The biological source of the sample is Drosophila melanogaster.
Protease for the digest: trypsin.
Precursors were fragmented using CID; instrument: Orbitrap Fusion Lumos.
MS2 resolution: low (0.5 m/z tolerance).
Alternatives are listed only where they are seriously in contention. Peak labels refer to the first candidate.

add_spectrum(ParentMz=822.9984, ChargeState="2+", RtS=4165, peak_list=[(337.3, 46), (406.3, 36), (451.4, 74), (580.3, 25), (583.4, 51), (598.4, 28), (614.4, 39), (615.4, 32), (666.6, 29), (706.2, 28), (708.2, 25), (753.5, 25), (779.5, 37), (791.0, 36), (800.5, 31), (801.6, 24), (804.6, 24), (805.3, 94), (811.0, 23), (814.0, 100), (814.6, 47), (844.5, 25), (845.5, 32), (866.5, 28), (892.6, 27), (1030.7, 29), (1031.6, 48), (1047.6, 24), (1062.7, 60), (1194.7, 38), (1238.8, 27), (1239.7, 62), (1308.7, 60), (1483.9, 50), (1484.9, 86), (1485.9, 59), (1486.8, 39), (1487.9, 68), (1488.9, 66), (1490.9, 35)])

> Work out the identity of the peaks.
y(1) +K(+304.21)	451.4
y(3) +NT	666.6
y(4) +L	779.5
y(5) +I	892.6
y(7) +GI	1062.7
b(2) +(+304.21)-YD	583.4
b(4) +GI	753.5
b(5) +I	866.5
b(8) +LNT	1194.7
y(8)-H2O++	580.3
precursor-H2O++	814.0

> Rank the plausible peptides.
(+304.21)-YDGIILNTK(+304.21) - fairly high, 95%

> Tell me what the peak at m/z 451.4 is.
The peak at m/z 451.4 belongs to y(1), i.e. the last residue (K), charge 1+.

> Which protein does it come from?
Large ribosomal subunit protein uL5 (RpL11, P46222), residues 175 to 183.

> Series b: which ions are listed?
b2, b4, b5 and b8.